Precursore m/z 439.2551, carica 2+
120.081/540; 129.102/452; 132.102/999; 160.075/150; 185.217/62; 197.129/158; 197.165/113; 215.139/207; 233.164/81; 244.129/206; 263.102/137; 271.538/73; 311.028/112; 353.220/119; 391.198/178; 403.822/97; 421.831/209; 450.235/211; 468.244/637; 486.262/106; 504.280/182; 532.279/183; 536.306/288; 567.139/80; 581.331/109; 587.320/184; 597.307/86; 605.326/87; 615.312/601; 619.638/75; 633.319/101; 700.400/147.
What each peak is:
132.102  y1 +L
244.129  b2 +KD
391.198  b3 +F
504.280  b4 +I
633.319  b5 +E
615.312  b5-H2O
605.326  a5
263.102  internal-DF
120.081  immonium F
Likeliest peptide: KDFIEIL
Est. probability: 95%
Other candidates: none close
Chemical formula: C42H68N8O12
Precursor mass error: -0.0 ppm
Matched intensity: 43%
Cleavages seen: 5 of 6
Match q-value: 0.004
Peptide ends: one end was not made by the enzyme
Stretches of unproven order: K1-D2

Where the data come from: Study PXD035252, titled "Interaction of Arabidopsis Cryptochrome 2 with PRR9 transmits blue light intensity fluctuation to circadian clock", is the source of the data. The sample was taken from Arabidopsis thaliana. Enzymatic digestion was performed using trypsin. Spectra from Orbitrap Fusion Lumos, fragmentation method HCD.